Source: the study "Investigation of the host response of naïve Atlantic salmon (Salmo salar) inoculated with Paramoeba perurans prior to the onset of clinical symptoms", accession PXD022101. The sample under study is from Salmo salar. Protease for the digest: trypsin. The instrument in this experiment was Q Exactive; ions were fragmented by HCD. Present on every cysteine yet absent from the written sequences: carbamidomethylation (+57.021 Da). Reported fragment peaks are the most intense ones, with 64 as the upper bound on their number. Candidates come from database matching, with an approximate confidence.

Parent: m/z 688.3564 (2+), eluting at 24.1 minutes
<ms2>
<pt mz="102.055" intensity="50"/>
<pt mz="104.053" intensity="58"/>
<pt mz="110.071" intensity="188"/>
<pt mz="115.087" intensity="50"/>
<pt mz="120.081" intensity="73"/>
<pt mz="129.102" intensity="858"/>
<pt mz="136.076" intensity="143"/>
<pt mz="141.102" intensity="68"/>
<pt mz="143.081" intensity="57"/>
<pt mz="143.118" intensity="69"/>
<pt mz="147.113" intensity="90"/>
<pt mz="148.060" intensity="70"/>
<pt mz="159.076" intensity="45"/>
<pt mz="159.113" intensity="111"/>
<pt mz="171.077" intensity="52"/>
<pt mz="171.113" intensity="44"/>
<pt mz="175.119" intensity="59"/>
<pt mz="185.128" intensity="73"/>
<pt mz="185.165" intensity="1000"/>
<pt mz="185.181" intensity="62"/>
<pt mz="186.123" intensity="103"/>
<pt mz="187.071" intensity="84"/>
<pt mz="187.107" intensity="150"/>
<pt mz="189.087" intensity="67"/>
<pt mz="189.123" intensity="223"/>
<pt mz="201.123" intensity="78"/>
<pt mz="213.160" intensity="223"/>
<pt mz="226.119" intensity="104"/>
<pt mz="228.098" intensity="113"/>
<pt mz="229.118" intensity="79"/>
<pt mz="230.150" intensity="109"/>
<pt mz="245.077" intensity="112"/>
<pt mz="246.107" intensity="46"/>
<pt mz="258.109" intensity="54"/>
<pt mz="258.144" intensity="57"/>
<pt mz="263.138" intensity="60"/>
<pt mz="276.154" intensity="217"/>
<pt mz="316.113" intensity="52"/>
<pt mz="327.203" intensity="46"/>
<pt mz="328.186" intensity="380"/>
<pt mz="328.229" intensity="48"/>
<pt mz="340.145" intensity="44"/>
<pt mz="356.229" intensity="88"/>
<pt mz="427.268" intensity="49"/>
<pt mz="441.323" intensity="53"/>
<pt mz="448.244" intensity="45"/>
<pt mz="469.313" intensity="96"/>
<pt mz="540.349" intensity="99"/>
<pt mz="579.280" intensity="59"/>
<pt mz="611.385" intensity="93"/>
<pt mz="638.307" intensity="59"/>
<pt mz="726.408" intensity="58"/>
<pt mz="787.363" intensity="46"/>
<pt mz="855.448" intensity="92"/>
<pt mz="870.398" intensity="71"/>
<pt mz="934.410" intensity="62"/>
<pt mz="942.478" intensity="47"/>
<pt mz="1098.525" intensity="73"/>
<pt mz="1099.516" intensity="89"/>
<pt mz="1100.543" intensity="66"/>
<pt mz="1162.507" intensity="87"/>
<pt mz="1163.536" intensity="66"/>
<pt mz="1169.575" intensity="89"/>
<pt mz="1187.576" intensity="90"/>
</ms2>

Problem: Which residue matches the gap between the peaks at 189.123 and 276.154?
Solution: Gap: 87.031 | Match: serine (S) | Residue mass: 87.032

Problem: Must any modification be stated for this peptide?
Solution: No, there is none to report.

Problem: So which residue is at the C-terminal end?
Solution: The residue is alanine (A).

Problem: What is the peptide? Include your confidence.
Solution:
- GKGILAADESTGSVA - 99%

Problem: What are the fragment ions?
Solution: y2 189.123 | y3 276.154 | internal-STG-H2O 228.098 | b3-NH3 226.119 | b2 186.123 | b6 540.349 | b5 469.313 | b7 611.385 | b9 855.448 | b13 1187.576 | b13-H2O 1169.575 | b4 356.229 | b12 1100.543 | b8 726.408 | y3-H2O 258.144 | internal-AAD 258.109 | internal-ADE 316.113 | imm E 102.055 | b10 942.478 | internal-STG 246.107 | y2-H2O 171.113